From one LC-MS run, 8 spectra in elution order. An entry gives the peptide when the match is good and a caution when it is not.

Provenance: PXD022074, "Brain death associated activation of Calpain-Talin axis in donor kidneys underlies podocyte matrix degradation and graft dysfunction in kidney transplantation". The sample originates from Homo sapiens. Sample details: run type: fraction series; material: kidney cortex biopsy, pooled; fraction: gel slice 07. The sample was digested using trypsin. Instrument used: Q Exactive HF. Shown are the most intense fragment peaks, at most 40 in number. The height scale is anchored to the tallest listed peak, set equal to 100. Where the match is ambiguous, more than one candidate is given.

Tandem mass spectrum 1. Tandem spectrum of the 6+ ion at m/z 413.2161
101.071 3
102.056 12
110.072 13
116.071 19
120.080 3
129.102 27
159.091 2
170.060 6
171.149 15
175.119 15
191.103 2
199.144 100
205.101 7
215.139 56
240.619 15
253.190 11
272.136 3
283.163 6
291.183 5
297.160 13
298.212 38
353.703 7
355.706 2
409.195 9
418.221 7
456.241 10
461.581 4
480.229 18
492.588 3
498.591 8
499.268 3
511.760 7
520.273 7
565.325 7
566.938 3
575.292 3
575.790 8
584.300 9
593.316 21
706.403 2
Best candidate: no peptide assigned

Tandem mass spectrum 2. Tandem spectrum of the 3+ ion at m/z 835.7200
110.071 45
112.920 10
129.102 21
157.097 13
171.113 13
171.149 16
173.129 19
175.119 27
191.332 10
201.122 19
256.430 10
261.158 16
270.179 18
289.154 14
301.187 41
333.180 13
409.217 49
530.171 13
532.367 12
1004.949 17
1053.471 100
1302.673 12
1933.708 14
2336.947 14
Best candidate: VAVEDGGFYTC(+57.02)VAFNGQDRDQR with an M+1 precursor
Reliability: 60%
Not ruled out: -
Labelled peaks:
mz,ion
171.113,b2
175.119,y1
270.179,b3
1053.471,y18^2+

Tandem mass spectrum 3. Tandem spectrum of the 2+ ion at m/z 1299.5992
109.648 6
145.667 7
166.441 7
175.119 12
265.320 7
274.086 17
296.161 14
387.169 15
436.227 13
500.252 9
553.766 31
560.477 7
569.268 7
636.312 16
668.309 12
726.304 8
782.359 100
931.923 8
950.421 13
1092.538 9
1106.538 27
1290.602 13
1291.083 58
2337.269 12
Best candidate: (+42.01)-AC(+57.02)LISLGYDVENDRQGEAEFNR
Reliability: 40%
Not ruled out: -
Labelled peaks:
mz,ion
175.119,y1
274.086,b2
387.169,b3
436.227,y3
500.252,b4
569.268,b5-H2O
636.312,y5
668.309,y11^2+
782.359,y13^2+
950.421,y8
1106.538,y9
1290.602,parent-H2O^2+
1291.083,parent-NH3^2+

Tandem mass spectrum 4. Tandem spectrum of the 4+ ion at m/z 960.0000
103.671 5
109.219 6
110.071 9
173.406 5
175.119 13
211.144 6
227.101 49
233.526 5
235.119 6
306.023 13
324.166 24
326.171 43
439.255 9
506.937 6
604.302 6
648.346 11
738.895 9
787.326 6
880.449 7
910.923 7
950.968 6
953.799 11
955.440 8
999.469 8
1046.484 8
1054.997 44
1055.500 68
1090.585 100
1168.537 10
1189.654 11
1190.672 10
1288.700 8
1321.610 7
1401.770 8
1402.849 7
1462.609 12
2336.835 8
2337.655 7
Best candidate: SVHPNLPSDKSQDATSSSAAQPEVIVVPLYLVNTDR with an M+2 precursor
Reliability: 85%
Not ruled out: -
Protein: Sorbin and SH3 domain-containing protein 1 (SORBS1, Q9BX66)
Labelled peaks:
mz,ion
110.071,imm H
175.119,y1
211.144,LP internal
227.101,PE internal
235.119,HP internal
324.166,b3
326.171,PEV internal
439.255,PEVI internal
604.302,y5
648.346,b6
880.449,y7
910.923,b18-H2O^2+
955.440,b19^2+
1046.484,b21-NH3^2+
1054.997,b21^2+
1055.500,b21^2+ isotope
1090.585,y9
1189.654,y10

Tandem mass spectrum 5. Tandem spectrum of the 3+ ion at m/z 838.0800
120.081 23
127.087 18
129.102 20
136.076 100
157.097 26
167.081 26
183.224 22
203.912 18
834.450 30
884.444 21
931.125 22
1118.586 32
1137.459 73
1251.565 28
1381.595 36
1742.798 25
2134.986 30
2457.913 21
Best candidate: GTIPSLSIFTLMIFDEC(+57.02)HNTSK with an M+1 precursor
Reliability: 60%
Not ruled out: -
Labelled peaks:
mz,ion
120.081,imm F
129.102,y1-H2O
1137.459,y9
1381.595,y11
1742.798,y14

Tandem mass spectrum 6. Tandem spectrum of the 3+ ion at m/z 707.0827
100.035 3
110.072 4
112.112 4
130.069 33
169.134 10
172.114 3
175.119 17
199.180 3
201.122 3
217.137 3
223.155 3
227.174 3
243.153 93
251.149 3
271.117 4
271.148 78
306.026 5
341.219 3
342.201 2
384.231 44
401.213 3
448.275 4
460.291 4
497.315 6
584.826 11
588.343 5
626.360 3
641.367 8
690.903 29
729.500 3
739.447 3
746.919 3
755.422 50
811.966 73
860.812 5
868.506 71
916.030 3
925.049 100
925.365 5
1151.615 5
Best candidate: (+26.02)-LMLLLEVISGERLPKPER
Reliability: 85%
Not ruled out: -
Protein: Alpha-actinin-4 (ACTN4, O43707)
Labelled peaks:
mz,ion
112.112,a1
175.119,y1
199.180,LL-CO internal
201.122,IS internal
227.174,LL internal
243.153,a2
271.148,b2
342.201,LEV internal
384.231,b3
401.213,y3
448.275,y7^2+
497.315,b4
584.826,y10^2+
626.360,y5
641.367,y11^2+
690.903,b12^2+
739.447,b6
755.422,y13^2+
811.966,y14^2+
868.506,y15^2+
925.049,y16^2+
1151.615,y10-NH3

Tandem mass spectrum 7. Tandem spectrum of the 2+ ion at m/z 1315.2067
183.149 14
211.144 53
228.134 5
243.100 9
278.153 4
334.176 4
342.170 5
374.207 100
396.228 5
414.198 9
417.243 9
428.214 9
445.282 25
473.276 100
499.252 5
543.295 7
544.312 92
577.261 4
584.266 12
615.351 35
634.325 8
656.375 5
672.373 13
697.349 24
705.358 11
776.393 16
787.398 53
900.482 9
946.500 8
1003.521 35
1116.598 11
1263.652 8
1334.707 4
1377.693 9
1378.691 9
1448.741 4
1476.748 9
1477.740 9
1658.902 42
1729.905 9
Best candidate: (+26.02)-LAYVAAGDLAPINAFIGGLAAQEVMK
Reliability: 90%
Not ruled out: -
Protein: Ubiquitin-like modifier-activating enzyme 1 (UBA1, P22314)
Labelled peaks:
mz,ion
183.149,a2
211.144,b2
228.134,IN internal
278.153,y2
334.176,AYV internal
374.207,b3
428.214,AQEV internal
445.282,a4
473.276,b4
543.295,PINAF internal
544.312,b5
615.351,b6
634.325,y5
656.375,PINAFI internal
672.373,b7
705.358,y6
776.393,y7
787.398,b8
900.482,b9
946.500,y9
1003.521,y10
1116.598,y11
1263.652,y12
1334.707,y13
1448.741,y14
1658.902,y16
1729.905,y17

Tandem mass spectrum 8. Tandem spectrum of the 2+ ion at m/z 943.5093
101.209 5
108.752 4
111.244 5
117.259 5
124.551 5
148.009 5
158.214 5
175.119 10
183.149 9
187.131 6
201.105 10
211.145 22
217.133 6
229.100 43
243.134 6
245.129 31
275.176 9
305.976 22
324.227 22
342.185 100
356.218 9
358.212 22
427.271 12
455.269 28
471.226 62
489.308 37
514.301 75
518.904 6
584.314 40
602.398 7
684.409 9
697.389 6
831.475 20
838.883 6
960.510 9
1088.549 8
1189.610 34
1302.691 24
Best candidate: (+26.02)-MALELLTQEFGIPIER
Reliability: 90%
Not ruled out: -
Protein: Alanine--tRNA ligase, cytoplasmic (AARS1, P49588)
Labelled peaks:
mz,ion
175.119,y1
183.149,IP-CO internal
201.105,a2
211.145,IP internal
229.100,b2
243.134,LE internal
324.227,IPI internal
342.185,b3
356.218,LEL internal
471.226,b4
514.301,y4
584.314,b5
684.409,y6
697.389,b6
831.475,y7
960.510,y8
1189.610,y10
1302.691,y11